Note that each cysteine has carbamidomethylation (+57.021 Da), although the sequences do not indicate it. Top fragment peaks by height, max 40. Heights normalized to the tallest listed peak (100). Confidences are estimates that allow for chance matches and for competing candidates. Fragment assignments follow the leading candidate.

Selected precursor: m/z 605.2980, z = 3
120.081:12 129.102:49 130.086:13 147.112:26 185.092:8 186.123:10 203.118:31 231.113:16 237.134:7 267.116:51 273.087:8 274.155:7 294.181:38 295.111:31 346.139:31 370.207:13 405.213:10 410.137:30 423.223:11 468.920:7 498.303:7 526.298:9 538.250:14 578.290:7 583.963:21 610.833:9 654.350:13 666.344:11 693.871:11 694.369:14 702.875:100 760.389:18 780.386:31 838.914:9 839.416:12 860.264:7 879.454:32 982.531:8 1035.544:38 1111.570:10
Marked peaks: 702.875 y(13)++, 267.116 a(2), 129.102 y(1)-H2O, 1035.544 y(9), 294.181 y(2), 879.454 y(7), 346.139 b(3)-CH4SO, 295.111 b(2), 780.386 y(6), 410.137 b(3), 147.112 y(1), 583.963 precursor-CH4SO+++, 760.389 y(14)++, 231.113 b(2)-CH4SO, 694.369 y(13)-NH3++, 538.250 y(4), 370.207 internal PSGK, 654.350 y(12)++, 130.086 y(1)-NH3, 120.081 Imm-F, 666.344 y(5), 423.223 y(3), 693.871 y(13)-H2O++, 405.213 y(3)-H2O, 186.123 internal GK, 610.833 y(11)++, 526.298 internal PSGKGV, 185.092 internal PS, 468.920 y(13)+++
Proposed peptide: M[Oxidation]FDPSGKGVVNKDEFK, probability 99%
Modifications: oxidation on M1; Formula: C80H124N20O26S; Error: +0.3 ppm; Bonds covered: 12 of 15; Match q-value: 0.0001; Source protein: Myosin regulatory light chain 2, atrial isoform (MYL7, Q01449); Position in protein: 113-128; Taxon: Homo sapiens; Neutral mass: 1812.872 Da; Residues the ladder does not order: M1-F2, G6-K7, G8-V9

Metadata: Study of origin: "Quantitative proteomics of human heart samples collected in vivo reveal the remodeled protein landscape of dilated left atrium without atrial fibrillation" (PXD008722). Source species: Homo sapiens. The protease used was trypsin. Fragmentation was carried out by HCD, with Q Exactive as the instrument.